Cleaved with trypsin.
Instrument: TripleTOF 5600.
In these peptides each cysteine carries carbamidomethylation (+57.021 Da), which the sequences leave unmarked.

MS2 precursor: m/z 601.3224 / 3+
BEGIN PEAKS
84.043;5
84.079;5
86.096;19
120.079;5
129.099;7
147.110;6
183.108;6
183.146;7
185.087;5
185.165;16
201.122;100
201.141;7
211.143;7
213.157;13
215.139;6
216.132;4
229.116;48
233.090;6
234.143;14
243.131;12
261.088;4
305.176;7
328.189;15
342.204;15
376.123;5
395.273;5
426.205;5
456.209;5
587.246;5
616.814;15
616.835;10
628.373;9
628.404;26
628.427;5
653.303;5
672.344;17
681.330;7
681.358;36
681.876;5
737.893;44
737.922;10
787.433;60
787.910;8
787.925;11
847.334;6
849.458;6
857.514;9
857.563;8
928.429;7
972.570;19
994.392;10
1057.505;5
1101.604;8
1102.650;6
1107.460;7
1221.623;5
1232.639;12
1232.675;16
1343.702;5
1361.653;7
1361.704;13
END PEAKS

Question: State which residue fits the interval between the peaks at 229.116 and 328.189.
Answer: Delta = 99.073; match: valine (V) (residue mass 99.068).

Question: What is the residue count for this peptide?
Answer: The peptide is 16 residues long.

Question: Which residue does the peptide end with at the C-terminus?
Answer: That is lysine (K).

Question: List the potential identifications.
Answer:
1. DIVIEMEDTKPLLASK - 99%

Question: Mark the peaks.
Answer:
- 234.143: y2
- 628.404: y6
- 972.570: y9
- 1101.604: y10
- 1232.639: y11
- 616.835: y11 2+
- 1361.704: y12
- 681.358: y12 2+
- 737.893: y13 2+
- 787.433: y14 2+
- 229.116: b2
- 328.189: b3
- 216.132: y2-H2O
- 1343.702: y12-H2O
- 672.344: y12-H2O 2+
- 201.122: a2
- 211.143: int PL
- 261.088: int EM
- 342.204: int VIE
- 86.096: immonium L/I

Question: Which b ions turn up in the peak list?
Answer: b2 and b3.

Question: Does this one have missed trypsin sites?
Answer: Missed cleavages: none.